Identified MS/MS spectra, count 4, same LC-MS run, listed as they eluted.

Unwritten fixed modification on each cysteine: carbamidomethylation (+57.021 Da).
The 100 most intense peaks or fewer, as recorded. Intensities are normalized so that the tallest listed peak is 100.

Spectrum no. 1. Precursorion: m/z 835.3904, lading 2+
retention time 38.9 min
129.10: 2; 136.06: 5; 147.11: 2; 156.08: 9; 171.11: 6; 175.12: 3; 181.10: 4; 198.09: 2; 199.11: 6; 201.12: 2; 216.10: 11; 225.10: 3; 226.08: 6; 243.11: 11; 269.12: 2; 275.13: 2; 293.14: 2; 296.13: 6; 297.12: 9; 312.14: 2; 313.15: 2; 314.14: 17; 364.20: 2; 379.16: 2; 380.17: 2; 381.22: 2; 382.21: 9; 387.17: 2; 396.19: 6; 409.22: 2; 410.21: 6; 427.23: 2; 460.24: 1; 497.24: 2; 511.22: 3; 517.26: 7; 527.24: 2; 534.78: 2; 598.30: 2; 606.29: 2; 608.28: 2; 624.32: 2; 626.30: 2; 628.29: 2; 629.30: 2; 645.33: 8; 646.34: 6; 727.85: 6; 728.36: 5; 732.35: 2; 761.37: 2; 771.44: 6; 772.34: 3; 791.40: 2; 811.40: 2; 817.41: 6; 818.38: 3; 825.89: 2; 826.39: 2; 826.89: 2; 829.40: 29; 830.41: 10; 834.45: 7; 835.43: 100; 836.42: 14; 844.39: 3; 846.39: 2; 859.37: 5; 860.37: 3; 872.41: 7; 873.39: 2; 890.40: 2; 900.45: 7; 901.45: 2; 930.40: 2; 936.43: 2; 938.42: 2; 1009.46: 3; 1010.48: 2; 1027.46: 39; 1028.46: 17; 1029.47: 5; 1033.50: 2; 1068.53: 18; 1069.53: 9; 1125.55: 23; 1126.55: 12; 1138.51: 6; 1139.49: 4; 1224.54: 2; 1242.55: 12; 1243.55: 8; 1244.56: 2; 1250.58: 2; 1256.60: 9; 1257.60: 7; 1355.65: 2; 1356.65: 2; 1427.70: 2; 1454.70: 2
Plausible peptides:
1. TNPTMGPAAPSQGPTDK | 90%
Elemental formula: C69H112N20O26S
Precursor mass error: -6.9 ppm
Protein's organism: Mus musculus
Precursor neutral mass: 1668.766 Da
Stretches of unproven order: T1-N2, P7-A8, P14-D16
Peaks accounted for:
| m/z | ion |
|---|---|
| 129.10 | y1-H2O+ |
| 147.11 | y1+ |
| 198.09 | b2-H2O+ |
| 216.10 | b2+ |
| 313.15 | b3+ |
| 387.17 | int(PTMG) |
| 396.19 | b4-H2O+ |
| 460.24 | y4+ |
| 517.26 | y5+ |
| 527.24 | b5-H2O+ |
| 534.78 | y11++ |
| 628.29 | y6-NH3+ |
| 629.30 | y6-NH3+ 13C |
| 645.33 | y6+ |
| 727.85 | y15++ |
| 728.36 | y15++ 13C |
| 732.35 | y7+ |
| 811.40 | y8-H2O+ |
| 829.40 | y8+ |
| 830.41 | y8+ 13C |
| 900.45 | y9+ |
| 901.45 | y9+ 13C |
| 938.42 | b10+ |
| 1068.53 | y11+ |
| 1069.53 | y11+ 13C |
| 1125.55 | y12+ |
| 1126.55 | y12+ 13C |
| 1256.60 | y13+ |
| 1257.60 | y13+ 13C |
| 1454.70 | y15+ |

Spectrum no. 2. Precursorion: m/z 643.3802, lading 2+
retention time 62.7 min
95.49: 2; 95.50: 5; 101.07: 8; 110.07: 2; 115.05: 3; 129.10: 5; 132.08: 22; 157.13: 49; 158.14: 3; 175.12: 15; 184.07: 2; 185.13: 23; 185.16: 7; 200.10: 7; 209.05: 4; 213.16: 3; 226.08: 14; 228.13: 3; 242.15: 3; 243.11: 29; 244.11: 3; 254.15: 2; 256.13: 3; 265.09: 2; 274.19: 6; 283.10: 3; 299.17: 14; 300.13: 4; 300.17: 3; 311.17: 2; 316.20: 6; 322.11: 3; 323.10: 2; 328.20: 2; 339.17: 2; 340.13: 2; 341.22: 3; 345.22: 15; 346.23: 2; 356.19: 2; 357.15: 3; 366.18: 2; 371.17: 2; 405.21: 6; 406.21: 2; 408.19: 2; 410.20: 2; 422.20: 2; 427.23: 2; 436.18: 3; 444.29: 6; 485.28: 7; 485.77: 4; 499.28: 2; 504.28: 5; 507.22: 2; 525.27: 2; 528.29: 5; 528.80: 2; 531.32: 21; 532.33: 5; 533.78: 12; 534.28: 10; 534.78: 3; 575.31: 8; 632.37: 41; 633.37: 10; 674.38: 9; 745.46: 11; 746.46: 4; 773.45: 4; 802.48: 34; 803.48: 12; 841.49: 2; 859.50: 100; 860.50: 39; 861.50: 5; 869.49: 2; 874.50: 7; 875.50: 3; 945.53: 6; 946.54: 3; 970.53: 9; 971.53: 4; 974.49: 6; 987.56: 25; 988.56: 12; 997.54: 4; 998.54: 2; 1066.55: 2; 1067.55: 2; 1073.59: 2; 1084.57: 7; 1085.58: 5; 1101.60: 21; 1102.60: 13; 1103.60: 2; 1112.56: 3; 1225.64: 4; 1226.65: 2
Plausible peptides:
1. VLQATVVAVGSGGK | 90%
Elemental formula: C56H100N16O18
Precursor mass error: +4.4 ppm
Precursor neutral mass: 1284.746 Da
Stretches of unproven order: V1-L2, G10-K14
Peaks accounted for:
| m/z | ion |
|---|---|
| 101.07 | imm. Q |
| 129.10 | y1-H2O+ |
| 185.16 | a2+ |
| 213.16 | b2+ |
| 341.22 | b3+ |
| 405.21 | y5+ |
| 504.28 | y6+ |
| 528.29 | y12-H2O++ |
| 528.80 | y12-H2O++ 13C |
| 575.31 | y7+ |
| 674.38 | y8+ |
| 773.45 | y9+ |
| 874.50 | y10+ |
| 875.50 | y10+ 13C |
| 945.53 | y11+ |
| 946.54 | y11+ 13C |
| 1073.59 | y12+ |

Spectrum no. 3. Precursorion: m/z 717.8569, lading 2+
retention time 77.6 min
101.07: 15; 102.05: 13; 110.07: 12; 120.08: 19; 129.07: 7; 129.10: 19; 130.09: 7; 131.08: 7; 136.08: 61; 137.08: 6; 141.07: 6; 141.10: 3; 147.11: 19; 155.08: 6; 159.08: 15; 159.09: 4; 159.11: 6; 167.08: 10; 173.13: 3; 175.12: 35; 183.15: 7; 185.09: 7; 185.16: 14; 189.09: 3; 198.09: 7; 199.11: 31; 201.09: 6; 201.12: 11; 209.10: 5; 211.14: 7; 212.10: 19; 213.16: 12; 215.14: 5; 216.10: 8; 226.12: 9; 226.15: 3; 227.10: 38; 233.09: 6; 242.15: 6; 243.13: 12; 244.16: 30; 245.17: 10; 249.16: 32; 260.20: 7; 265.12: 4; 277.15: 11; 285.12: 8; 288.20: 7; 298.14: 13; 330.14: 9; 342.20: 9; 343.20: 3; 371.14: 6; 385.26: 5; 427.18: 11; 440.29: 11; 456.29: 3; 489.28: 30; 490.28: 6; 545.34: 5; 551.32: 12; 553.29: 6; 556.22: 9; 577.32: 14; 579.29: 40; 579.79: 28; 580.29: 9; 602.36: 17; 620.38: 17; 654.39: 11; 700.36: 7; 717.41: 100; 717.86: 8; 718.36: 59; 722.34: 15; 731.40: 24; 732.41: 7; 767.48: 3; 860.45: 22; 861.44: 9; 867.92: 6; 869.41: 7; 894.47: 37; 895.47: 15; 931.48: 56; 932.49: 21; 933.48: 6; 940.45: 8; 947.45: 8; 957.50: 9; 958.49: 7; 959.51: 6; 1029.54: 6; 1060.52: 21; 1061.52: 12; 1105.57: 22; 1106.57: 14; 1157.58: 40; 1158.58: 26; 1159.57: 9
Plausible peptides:
1. ASGNPNPSYTWLK | 99%
Elemental formula: C65H95N17O20
Precursor mass error: +3.7 ppm
Protein's organism: Mus musculus
Precursor neutral mass: 1433.699 Da
Stretches of unproven order: A1-S2, P5-N6, P7-W11
Peaks accounted for:
| m/z | ion |
|---|---|
| 129.10 | y1-H2O+ |
| 130.09 | y1-NH3+ |
| 131.08 | a2+ |
| 136.08 | imm. Y |
| 137.08 | imm. Y 13C |
| 141.07 | b2-H2O+ |
| 147.11 | y1+ |
| 159.08 | b2+ |
| 159.09 | imm. W |
| 198.09 | b3-H2O+ |
| 216.10 | b3+ |
| 260.20 | y2+ |
| 330.14 | b4+ |
| 553.29 | y9++ |
| 894.47 | y7+ |
| 895.47 | y7+ 13C |
| 1105.57 | y9+ |
| 1106.57 | y9+ 13C |

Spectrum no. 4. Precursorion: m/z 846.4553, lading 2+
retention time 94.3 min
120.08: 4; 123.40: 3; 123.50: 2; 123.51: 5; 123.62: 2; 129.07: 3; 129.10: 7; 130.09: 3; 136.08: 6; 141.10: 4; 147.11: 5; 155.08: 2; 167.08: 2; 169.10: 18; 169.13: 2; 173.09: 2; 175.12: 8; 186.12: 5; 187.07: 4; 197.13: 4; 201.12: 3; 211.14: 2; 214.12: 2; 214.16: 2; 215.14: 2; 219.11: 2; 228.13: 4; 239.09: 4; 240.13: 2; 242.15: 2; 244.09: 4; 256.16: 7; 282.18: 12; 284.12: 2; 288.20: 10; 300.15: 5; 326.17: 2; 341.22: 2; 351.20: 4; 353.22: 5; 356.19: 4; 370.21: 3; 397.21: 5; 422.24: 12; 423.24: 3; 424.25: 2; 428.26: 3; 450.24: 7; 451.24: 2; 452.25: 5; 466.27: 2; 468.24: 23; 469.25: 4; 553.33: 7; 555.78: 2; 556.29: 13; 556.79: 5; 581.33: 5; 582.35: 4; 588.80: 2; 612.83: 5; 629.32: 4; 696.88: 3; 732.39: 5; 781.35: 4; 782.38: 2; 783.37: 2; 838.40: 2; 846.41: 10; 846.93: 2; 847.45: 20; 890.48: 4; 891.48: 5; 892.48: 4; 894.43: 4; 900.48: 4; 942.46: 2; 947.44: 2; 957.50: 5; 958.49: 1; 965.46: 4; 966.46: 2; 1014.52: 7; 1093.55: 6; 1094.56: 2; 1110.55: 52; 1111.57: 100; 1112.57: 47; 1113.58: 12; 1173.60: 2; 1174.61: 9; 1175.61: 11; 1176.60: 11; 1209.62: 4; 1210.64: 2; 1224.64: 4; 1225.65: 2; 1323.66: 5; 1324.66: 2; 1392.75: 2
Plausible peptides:
1. AAILNVPAAQNPEDLR | 99%
Elemental formula: C73H122N22O24
Precursor mass error: -2.5 ppm
Protein's organism: Mus musculus
Precursor neutral mass: 1690.896 Da
Stretches of unproven order: A1-I3, P7-A8, A9-N11, P12-D14
Peaks accounted for:
| m/z | ion |
|---|---|
| 175.12 | y1+ |
| 256.16 | b3+ |
| 288.20 | y2+ |
| 466.27 | b5-NH3+ |
| 555.78 | y10++ |
| 582.35 | b6+ |
| 629.32 | y5+ |
| 942.46 | y8+ |
| 1110.55 | y10+ |
| 1209.62 | y11+ |
| 1323.66 | y12+ |
| 1324.66 | y12+ 13C |

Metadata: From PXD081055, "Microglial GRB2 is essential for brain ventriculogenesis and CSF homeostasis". Sample origin: Mus musculus. The protease here was trypsin. Instrument: Q Exactive Plus (fragmentation by HCD).